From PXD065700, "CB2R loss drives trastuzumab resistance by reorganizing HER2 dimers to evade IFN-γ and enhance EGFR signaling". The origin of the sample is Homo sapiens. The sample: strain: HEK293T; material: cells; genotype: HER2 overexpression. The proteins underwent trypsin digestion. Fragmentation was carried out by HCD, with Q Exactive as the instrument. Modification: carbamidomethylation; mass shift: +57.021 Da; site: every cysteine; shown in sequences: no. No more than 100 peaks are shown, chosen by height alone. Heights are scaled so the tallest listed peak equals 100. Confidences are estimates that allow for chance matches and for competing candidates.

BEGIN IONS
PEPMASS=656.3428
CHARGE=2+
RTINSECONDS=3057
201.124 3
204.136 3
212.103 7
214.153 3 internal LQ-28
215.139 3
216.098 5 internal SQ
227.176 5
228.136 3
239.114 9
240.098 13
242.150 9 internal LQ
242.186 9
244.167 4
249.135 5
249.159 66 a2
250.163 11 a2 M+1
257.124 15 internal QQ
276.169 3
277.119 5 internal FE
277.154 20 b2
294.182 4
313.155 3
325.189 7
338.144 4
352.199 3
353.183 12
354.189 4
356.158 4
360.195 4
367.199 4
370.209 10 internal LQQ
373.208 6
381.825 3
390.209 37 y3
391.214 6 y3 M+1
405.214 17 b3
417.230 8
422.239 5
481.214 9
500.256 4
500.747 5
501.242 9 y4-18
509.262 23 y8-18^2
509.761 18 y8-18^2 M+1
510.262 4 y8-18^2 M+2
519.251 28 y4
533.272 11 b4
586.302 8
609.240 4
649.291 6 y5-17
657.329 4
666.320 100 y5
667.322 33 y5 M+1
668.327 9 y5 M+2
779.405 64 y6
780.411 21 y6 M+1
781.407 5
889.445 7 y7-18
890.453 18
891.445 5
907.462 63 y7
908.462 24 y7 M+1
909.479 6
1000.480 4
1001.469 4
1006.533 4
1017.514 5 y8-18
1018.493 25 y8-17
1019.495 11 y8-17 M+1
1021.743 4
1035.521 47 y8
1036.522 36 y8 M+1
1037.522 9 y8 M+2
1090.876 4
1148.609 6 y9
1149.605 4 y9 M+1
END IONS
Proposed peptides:
  YLQQIFESQR, probability 99%
Modifications: none
Theoretical neutral mass: 1310.6619 Da
Error: +7.0 ppm
Backbone bonds with an ion: 7 of 9
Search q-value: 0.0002
Protein match: SWI/SNF-related matrix-associated actin-dependent regulator of chromatin subfamily D member 1 (SMARCD1, Q96GM5)
Location: 342-351
Species: Homo sapiens
Neutral mass: 1310.671 Da